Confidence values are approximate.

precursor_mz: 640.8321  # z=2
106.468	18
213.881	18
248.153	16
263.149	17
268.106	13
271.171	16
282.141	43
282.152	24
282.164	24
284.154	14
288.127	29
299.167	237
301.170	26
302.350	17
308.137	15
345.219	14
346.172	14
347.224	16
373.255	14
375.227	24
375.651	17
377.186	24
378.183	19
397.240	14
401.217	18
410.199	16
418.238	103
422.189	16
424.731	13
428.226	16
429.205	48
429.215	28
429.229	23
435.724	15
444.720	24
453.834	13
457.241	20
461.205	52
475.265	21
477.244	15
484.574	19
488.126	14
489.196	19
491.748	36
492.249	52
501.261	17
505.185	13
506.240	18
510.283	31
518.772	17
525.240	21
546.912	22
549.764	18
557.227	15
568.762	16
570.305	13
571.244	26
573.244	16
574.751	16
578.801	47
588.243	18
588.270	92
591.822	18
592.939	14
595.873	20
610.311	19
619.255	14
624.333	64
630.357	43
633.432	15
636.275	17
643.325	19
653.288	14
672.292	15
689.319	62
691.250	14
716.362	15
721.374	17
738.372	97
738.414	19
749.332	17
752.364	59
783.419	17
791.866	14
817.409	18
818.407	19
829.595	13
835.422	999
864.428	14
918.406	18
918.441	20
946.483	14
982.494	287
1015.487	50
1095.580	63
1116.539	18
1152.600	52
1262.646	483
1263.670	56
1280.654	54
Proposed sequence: QGLFPNNYVTK, probability 99%
Error: -5.0 ppm | Backbone bonds with an ion: 9 of 10 | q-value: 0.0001 | Neutral mass: 1279.650 Da
Marked peaks: {"248.15": "y2", "271.17": "a3", "282.14": "b3-17", "299.17": "b3", "347.22": "y3", "428.23": "b4-18", "429.22": "b4-17", "491.75": "y8^2", "510.28": "y4", "588.27": "internal-PNNYV", "624.33": "y5", "689.32": "internal-PNNYVT", "738.37": "y6", "817.41": "y7-18", "818.41": "y7-17", "835.42": "y7", "982.49": "y8", "1015.49": "b9-18", "1095.58": "y9", "1116.54": "b10-18", "1152.60": "y10", "1280.65": "parent"}

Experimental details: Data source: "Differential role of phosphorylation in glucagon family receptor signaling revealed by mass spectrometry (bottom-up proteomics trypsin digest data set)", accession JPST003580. organism=Homo sapiens. Conditions of this sample: strain: FreeStyle 293-F; material: cells; treatment: vehicle (DMSO); time: 10 min. Proteins were proteolysed with trypsin.